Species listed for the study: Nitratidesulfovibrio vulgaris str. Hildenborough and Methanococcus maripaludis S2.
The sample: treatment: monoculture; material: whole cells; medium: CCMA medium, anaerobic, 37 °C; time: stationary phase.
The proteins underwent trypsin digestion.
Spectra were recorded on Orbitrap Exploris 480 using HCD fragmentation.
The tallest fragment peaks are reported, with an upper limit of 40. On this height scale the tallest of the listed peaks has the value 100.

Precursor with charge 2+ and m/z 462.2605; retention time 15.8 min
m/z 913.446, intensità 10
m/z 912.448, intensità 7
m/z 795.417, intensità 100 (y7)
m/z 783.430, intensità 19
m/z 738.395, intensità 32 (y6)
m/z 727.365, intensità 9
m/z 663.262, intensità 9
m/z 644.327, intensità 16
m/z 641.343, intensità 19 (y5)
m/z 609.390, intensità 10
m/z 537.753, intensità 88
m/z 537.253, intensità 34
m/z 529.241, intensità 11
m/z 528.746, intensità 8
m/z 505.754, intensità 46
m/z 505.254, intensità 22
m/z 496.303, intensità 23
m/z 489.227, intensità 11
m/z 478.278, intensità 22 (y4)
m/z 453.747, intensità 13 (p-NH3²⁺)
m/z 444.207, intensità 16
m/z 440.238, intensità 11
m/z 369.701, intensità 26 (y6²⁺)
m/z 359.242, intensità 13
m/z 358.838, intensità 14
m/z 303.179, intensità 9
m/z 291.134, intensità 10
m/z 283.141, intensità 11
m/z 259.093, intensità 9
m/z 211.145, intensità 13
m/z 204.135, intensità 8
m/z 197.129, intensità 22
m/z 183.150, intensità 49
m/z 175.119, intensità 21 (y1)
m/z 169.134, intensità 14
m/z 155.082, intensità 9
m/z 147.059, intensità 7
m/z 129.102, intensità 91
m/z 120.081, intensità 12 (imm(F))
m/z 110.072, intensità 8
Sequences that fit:
#1 KGPYGVFR (99%)
Mods: none; Intensity explained: 28%; Backbone bonds with an ion: 5 of 7; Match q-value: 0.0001; Protein's organism: Methanococcus maripaludis